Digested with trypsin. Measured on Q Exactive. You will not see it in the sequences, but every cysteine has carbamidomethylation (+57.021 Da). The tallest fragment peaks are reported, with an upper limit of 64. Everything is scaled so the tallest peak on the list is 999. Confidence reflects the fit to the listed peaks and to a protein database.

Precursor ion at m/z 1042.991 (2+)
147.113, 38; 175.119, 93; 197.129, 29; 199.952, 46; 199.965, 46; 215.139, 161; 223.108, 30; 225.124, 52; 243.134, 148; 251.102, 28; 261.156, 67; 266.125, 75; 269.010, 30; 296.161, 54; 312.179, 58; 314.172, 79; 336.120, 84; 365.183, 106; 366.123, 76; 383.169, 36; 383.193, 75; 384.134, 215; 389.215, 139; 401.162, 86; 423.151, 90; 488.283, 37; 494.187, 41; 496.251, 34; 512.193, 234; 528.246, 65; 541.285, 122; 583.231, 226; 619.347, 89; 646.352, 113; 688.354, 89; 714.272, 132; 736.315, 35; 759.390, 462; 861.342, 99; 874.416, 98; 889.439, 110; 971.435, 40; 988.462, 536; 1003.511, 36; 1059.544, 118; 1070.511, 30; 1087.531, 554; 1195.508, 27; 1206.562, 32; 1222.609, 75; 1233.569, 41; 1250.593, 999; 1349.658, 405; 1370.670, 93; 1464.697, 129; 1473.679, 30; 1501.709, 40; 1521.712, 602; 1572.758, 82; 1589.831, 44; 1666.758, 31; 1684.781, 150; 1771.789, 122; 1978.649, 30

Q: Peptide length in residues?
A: Peptide length = 19 residues.

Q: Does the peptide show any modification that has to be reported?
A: The answer is no.

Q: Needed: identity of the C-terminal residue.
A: R, arginine.

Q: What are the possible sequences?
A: {"ELASYGDVYVNDAFGTAHR": 0.99}

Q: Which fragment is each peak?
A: y1 = 175.12, a2 = 215.14, int SY-28 = 223.11, b2-18 = 225.12, b2 = 243.13, int SY = 251.10, b3-18 = 296.16, y2 = 312.18, b3 = 314.17, int YGD = 336.12, b4-18 = 383.19, int SYGD = 423.15, y5 = 541.29, y6 = 688.35, b7 = 736.32, y7 = 759.39, y8 = 874.42, y9-17 = 971.44, y9 = 988.46, y10-17 = 1070.51, y10 = 1087.53, y11-17 = 1233.57, y11 = 1250.59, y12 = 1349.66, y13 = 1464.70, y14 = 1521.71, y15-18 = 1666.76, y15 = 1684.78